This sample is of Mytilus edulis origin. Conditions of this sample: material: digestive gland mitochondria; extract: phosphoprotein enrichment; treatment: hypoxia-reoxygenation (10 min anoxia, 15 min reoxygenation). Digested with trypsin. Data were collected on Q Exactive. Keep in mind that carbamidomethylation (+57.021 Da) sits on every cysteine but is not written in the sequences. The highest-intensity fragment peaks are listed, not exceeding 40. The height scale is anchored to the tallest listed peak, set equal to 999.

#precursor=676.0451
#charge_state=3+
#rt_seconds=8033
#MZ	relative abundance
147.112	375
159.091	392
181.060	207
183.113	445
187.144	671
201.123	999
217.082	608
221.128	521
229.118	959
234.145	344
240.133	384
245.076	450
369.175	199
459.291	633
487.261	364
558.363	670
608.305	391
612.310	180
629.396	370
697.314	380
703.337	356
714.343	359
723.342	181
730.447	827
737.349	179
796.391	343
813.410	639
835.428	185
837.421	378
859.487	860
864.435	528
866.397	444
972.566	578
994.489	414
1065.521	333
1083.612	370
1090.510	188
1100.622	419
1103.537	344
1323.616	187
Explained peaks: 147.112 is y1 +K, 459.291 is y5, 558.363 is y6 +V, 629.396 is y7 +A, 730.447 is y8 +T, 859.487 is y9 +E, 972.566 is y10 +L, 1100.622 is y11 +Q, 714.343 is b7, 813.410 is b8 +V, 1083.612 is y11-NH3, 697.314 is b7-NH3, 796.391 is b8-NH3, 187.144 is a2, 201.123 is internal-LD-CO, 229.118 is internal-LD
Peptide: TLDNGVNVIQLETAVGAAIK
Chance of being right: 98%
Modified residues: none
Calculated mass: 2025.1106 Da
Error: +1.4 ppm
Bonds covered: 10 of 19
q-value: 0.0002
Organism: Mytilus edulis
Observed mass: 2025.113 Da
Residues the ladder does not order: T1-N7, G16-I19